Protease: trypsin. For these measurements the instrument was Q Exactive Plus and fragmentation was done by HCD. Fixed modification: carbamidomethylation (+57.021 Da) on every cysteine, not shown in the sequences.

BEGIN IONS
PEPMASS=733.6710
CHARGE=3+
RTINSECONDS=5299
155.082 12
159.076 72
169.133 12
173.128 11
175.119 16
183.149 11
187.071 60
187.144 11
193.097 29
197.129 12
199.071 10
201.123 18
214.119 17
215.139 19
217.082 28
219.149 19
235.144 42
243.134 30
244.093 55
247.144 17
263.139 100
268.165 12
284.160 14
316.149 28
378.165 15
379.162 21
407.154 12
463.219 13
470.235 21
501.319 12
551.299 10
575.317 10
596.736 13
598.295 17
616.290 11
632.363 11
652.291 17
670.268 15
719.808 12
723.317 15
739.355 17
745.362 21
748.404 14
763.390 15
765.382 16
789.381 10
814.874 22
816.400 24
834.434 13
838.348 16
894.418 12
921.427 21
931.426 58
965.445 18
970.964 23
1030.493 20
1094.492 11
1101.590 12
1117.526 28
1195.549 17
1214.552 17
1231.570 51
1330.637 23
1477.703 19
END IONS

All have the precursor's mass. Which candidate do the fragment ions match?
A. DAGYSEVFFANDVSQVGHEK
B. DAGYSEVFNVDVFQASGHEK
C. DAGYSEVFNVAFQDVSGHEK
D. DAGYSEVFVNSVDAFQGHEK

Candidate D. Compare the matched b and y ions: 7 for A, 8 for B, 8 for C and 15 for D.

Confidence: firm
Fragment ions:
| m/z | ion |
|---|---|
| 159.076 | a2 |
| 187.071 | b2 |
| 244.093 | b3 |
| 316.149 | internal SEV |
| 379.162 | a4 |
| 407.154 | b4 |
| 463.219 | internal SEVF |
| 470.235 | y4 |
| 598.295 | y5 |
| 616.290 | y11 2+ |
| 739.355 | y13 2+ |
| 745.362 | y6 |
| 816.400 | y7 |
| 931.426 | y8 |
| 1030.493 | y9 |
| 1117.526 | y10 |
| 1214.552 | y11-NH3 |
| 1231.570 | y11 |
| 1330.637 | y12 |
| 1477.703 | y13 |